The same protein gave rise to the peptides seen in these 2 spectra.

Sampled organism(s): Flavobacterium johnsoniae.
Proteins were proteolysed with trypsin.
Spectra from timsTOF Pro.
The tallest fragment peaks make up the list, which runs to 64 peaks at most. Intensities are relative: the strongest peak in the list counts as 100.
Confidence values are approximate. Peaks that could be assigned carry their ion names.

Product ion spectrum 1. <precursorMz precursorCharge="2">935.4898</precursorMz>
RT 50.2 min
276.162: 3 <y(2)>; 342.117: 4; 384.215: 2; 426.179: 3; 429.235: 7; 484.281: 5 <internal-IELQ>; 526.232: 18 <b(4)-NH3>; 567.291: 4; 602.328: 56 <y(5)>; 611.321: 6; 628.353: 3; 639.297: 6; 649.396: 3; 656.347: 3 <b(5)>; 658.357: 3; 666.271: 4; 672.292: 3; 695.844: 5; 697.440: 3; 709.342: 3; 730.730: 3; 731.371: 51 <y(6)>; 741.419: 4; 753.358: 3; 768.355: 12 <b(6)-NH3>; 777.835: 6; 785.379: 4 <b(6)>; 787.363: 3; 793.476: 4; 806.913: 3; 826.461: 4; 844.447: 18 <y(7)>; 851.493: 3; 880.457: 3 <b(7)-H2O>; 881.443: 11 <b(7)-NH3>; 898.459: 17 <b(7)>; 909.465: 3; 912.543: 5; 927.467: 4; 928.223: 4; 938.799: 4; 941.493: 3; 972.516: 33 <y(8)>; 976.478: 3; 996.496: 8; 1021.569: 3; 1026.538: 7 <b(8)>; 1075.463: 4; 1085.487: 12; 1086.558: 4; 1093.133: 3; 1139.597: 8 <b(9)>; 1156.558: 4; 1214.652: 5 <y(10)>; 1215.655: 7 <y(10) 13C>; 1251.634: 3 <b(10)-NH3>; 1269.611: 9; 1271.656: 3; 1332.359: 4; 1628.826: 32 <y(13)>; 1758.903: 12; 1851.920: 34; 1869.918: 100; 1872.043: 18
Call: QLWDIELQLEPQTTR
Chance of being right: 99%

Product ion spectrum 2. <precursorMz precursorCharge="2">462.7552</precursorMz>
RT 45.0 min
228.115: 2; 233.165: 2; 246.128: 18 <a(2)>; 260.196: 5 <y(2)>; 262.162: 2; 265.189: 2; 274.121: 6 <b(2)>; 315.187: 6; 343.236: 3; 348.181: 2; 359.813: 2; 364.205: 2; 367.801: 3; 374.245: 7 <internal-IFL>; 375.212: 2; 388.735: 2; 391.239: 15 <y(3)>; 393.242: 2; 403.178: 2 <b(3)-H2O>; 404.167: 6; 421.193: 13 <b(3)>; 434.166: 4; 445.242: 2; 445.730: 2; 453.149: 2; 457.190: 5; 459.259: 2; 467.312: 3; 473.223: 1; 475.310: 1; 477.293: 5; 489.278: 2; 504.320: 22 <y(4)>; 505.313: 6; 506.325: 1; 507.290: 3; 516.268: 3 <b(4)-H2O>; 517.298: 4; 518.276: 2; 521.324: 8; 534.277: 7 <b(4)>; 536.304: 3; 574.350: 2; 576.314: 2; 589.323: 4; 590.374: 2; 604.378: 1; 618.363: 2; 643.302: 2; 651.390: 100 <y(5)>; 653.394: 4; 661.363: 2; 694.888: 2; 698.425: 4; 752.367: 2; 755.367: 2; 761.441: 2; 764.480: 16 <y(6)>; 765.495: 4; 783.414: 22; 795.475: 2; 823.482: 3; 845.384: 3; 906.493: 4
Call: C[Carbamidomethyl]IFLMLK
Chance of being right: 99%

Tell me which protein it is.
WavE lipopolysaccharide synthesis (Fjoh_0346, A5FN41).

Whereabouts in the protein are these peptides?
QLWDIELQLEPQTTR (172-186), CIFLMLK (314-320).

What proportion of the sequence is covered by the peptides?
22 of 328 amino acid residues (7%).